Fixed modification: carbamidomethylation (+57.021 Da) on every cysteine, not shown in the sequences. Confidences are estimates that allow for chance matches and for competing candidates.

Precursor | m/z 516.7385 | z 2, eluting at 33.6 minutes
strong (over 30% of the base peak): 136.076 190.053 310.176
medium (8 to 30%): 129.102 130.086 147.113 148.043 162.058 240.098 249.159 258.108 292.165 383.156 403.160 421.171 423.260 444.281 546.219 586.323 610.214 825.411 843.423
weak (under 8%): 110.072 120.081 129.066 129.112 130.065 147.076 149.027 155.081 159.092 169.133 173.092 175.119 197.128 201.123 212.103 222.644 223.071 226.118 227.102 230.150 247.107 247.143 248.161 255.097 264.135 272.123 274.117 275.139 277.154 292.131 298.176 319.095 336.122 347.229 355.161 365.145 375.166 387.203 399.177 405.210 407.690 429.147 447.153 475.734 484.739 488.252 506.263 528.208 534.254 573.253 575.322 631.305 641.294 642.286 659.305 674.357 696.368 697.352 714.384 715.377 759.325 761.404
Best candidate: [Acetyl]-M[Oxidation]EQYIYK
Estimated confidence: almost certain
Lower-ranked matches: none close
Modifications: acetylation on the N-terminus and oxidation on M1; Formula: C47H69N9O15S; Precursor mass error: -0.9 ppm; Intensity explained: 79%; Bond coverage: 6 of 6; Neutral mass: 1031.462 Da
Annotation: 129.10 y1-H2O, 130.09 y1-NH3, 136.08 Imm-Y, 147.11 y1, 162.06 a1, 190.05 b1, 240.10 internal EQ-H2O, 249.16 internal YI-CO, 255.10 b2-CH4SO, 258.11 internal EQ, 264.14 internal QY-CO, 277.15 internal YI, 292.13 internal QY, 292.17 y2-H2O, 310.18 y2, 319.10 b2, 383.16 b3-CH4SO, 403.16 internal EQY-H2O, 405.21 internal QYI, 421.17 internal EQY, 423.26 y3, 429.15 b3-H2O, 447.15 b3, 484.74 parent-CH4SO²⁺, 534.25 internal EQYI, 546.22 b4-CH4SO, 586.32 y4, 610.21 b4, 659.31 b5-CH4SO, 697.35 y5-NH3, 714.38 y5, 825.41 y6-H2O, 843.42 y6

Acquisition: The sample under study is from Homo sapiens. MS2 fragmentation method: HCD.